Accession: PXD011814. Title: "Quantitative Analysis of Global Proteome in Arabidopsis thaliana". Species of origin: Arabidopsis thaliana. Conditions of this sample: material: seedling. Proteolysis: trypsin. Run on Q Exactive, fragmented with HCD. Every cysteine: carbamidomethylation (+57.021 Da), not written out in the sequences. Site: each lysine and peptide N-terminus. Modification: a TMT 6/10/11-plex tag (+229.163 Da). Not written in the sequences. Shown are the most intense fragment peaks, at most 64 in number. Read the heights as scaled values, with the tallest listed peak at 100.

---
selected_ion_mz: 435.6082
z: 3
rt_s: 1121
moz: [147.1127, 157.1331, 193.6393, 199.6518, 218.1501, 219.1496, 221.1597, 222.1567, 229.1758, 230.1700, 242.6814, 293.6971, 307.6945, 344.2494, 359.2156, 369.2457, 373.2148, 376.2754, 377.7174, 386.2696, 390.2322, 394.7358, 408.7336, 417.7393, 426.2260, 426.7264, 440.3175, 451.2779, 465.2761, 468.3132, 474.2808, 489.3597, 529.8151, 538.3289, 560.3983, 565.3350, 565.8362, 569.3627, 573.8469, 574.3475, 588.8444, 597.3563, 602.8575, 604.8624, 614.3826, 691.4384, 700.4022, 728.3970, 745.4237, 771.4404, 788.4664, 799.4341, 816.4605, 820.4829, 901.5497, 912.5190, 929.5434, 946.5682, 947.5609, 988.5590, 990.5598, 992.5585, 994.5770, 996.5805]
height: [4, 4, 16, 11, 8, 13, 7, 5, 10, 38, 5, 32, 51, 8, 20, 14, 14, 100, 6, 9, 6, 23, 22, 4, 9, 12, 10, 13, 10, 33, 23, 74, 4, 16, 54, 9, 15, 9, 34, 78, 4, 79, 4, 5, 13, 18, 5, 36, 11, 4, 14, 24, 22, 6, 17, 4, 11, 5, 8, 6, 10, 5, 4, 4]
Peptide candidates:
#1 RVEMALK, near certain
Theoretical neutral mass: 1303.8052 Da | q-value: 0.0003 | Neutral mass: 1303.803 Da
Identified fragments:
| m/z | ion |
|---|---|
| 376.28 | y1 |
| 489.36 | y2 |
| 560.40 | y3 |
| 691.44 | y4 |
| 820.48 | y5 |
| 386.27 | b1 |
| 193.64 | b1^2+ |
| 614.38 | b3 |
| 307.69 | b3^2+ |
| 745.42 | b4 |
| 373.21 | b4^2+ |
| 816.46 | b5 |
| 408.73 | b5^2+ |
| 929.54 | b6 |
| 465.28 | b6^2+ |
| 468.31 | b2-17 |
| 597.36 | b3-17 |
| 728.40 | b4-17 |
| 799.43 | b5-17 |
| 912.52 | b6-17 |
| 788.47 | a5 |
| 901.55 | a6 |
| 230.17 | intact tag |